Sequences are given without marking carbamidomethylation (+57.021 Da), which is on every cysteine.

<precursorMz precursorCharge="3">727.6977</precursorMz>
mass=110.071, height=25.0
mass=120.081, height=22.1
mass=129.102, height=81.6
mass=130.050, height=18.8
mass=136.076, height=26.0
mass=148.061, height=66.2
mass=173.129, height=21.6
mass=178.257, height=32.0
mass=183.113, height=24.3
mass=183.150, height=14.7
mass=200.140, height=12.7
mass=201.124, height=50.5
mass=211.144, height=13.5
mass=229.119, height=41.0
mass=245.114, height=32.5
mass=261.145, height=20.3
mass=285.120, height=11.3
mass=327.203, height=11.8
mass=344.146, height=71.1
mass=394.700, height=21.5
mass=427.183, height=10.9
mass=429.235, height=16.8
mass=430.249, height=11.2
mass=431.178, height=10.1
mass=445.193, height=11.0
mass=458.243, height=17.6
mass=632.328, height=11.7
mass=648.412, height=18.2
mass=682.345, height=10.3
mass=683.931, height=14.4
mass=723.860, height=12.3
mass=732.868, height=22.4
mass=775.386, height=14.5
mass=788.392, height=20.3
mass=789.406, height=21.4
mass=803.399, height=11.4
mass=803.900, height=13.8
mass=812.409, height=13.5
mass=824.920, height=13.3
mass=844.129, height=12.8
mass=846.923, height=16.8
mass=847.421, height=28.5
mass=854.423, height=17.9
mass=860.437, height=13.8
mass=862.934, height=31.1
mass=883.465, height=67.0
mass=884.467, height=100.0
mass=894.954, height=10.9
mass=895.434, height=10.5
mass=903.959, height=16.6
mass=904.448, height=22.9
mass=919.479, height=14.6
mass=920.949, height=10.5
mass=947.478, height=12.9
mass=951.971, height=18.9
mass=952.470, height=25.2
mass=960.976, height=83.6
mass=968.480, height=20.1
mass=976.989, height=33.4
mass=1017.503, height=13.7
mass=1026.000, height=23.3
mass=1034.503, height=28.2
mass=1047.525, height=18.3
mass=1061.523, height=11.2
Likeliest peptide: LDDLTVDLDHQRQVASNLE, firm
Mods: none | Calculated monoisotopic mass: 2180.0709 Da | Precursor mass error: +0.2 ppm | Intensity explained: 47% | Cleavages seen: 11 of 18 | Protein match: Myosin-10 (MYH10, P35580) | Residues: 1429-1447 | Precursor neutral mass: 2180.071 Da | Order taken from the database: V6-Q13
Interpreted peaks: 148.06 (y1); 261.15 (y2); 632.33 (y6); 812.41 (y14++); 862.93 (y15++); 919.48 (y16++); 976.99 (y17++); 1034.50 (y18++); 229.12 (b2); 344.15 (b3); 775.39 (b13++); 824.92 (b14++); 860.44 (b15++); 903.96 (b16++); 960.98 (b17++); 130.05 (y1-H2O); 445.19 (y4-NH3); 803.40 (y14-H2O++); 803.90 (y14-NH3++); 854.42 (y15-NH3++); 968.48 (y17-NH3++); 894.95 (b16-H2O++); 895.43 (b16-NH3++); 951.97 (b17-H2O++); 952.47 (b17-NH3++); 201.12 (a2); 429.24 (DLTV internal); 110.07 (imm(H))

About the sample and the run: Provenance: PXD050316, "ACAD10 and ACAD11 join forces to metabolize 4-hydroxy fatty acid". Organism of origin: Homo sapiens. Sample details: material: cell lysate affinity pull-down; extract: anti-HA pull-down. The protease used was Glu-C. Instrument: Orbitrap Fusion Lumos; fragmentation: HCD.